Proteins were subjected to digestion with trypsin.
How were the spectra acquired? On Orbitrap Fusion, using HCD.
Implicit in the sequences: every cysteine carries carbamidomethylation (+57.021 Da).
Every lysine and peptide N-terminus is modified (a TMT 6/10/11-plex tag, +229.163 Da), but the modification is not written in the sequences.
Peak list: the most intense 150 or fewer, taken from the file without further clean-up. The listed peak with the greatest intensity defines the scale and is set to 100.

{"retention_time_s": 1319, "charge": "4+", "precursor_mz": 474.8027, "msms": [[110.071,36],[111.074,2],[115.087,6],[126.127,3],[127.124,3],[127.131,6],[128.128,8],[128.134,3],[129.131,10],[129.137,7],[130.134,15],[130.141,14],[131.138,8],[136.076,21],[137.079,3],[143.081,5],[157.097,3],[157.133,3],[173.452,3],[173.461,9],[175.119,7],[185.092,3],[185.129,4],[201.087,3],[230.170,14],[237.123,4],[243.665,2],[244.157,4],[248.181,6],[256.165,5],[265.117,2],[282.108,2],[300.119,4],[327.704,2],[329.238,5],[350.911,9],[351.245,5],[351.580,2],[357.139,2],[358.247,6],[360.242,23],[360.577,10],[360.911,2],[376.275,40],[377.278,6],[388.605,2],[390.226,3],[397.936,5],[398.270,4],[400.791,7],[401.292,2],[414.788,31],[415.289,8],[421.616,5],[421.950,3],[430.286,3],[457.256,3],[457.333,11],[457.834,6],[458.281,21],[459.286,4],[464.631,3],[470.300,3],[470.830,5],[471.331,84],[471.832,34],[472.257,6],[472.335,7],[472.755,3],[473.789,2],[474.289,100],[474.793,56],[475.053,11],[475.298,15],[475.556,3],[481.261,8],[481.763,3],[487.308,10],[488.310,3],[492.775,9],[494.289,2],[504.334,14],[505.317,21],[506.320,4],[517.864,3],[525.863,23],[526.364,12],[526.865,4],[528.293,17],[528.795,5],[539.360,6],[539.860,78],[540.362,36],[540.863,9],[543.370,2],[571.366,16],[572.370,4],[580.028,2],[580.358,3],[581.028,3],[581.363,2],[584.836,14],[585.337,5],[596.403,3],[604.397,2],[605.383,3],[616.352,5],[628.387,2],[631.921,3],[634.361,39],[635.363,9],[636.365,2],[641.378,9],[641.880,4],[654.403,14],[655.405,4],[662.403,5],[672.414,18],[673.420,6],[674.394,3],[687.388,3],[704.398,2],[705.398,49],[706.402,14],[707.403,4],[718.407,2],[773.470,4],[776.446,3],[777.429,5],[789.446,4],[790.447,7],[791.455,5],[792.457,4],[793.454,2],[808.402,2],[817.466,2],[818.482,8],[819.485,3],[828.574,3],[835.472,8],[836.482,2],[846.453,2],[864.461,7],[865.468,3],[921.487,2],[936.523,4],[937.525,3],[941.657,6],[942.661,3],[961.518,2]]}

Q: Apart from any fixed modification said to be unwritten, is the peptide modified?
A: Modifications to report: none.

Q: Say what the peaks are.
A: 376.275 (y(1)), 505.317 (y(2)), 634.361 (y(3)), 705.398 (y(4)), 818.482 (y(5)), 358.247 (b(2)²⁺), 828.574 (b(3)), 414.788 (b(3)²⁺), 941.657 (b(4)), 471.331 (b(4)²⁺), 539.860 (b(5)²⁺), 360.242 (b(5)³⁺), 596.403 (b(6)²⁺), 397.936 (b(6)³⁺), 631.921 (b(7)²⁺), 421.616 (b(7)³⁺), 464.631 (b(8)³⁺), 487.308 (y(2)-H2O), 244.157 (y(2)-H2O²⁺), 616.352 (y(3)-H2O), 687.388 (y(4)-H2O), 470.300 (parent-H2O⁴⁺), 157.133 (internal-LA-CO), 185.129 (internal-LA), 201.087 (internal-AE), 110.071 (imm(H)), 230.170 (cleaved tag), 126.127 (tag reporter), 127.124 (tag reporter), 127.131 (tag reporter), 128.128 (tag reporter), 128.134 (tag reporter), 129.131 (tag reporter), 129.137 (tag reporter), 130.134 (tag reporter), 130.141 (tag reporter), 131.138 (tag reporter), 111.074 (imm(H) M+1), 360.577 (b(5)³⁺ M+1), 360.911 (b(5)³⁺ M+2), 377.278 (y(1) M+1), 398.270 (b(6)³⁺ M+1), 415.289 (b(3)²⁺ M+1), 421.950 (b(7)³⁺ M+1), 471.832 (b(4)²⁺ M+1), 472.335 (b(4)²⁺ M+2), 488.310 (y(2)-H2O M+1), 506.320 (y(2) M+1), 540.362 (b(5)²⁺ M+1), 540.863 (b(5)²⁺ M+2), 635.363 (y(3) M+1), 636.365 (y(3) M+2), 706.402 (y(4) M+1), 707.403 (y(4) M+2), 819.485 (y(5) M+1), 942.661 (b(4) M+1)

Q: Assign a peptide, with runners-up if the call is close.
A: {"KQLLHLAEEK": "99%"}

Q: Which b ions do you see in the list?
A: b2, b3, b4, b5, b6, b7 and b8.

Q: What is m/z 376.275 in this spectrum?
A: The m/z 376.275 peak is y(1), meaning the last residue (K), charge 1+.

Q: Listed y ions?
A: y1, y2, y3, y4 and y5.

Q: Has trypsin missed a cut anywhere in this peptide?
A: Total missed: 1 (after K1).